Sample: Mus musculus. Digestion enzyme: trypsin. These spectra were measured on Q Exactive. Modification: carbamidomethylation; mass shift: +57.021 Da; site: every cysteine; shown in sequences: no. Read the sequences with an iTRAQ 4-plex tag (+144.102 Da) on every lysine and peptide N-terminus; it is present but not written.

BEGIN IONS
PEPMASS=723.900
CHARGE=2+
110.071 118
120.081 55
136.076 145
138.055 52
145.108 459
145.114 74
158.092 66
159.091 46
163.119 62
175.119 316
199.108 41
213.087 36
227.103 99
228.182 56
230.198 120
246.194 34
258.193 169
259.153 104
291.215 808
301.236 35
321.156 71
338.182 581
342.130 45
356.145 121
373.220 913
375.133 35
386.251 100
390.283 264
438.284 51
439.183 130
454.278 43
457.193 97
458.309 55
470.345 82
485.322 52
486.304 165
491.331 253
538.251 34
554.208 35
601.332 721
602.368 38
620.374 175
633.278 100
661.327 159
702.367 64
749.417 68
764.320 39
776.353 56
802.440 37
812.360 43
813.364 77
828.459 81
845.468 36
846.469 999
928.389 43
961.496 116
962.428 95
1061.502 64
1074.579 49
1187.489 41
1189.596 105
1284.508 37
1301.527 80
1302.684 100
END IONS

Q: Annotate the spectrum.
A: 291.215 y_1 +K, 390.283 y_2 +V, 491.331 y_3 +T, 620.374 y_4 +E, 749.417 y_5 +E, 846.469 y_6 +P, 961.496 y_7 +D, 1074.579 y_8 +I, 1189.596 y_9 +D, 258.193 b_1 +I, 373.220 b_2 +D, 486.304 b_3 +I, 601.332 b_4 +D, 602.368 y_4-H2O, 828.459 y_6-H2O, 230.198 a_1, 458.309 a_3, 199.108 int. PE-CO, 213.087 int. DP, 227.103 int. PE, 342.130 int. DPE, 356.145 int. PEE, 457.193 int. PEET, 145.108 intact tag

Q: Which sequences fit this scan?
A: IDIDPEETVK, 99%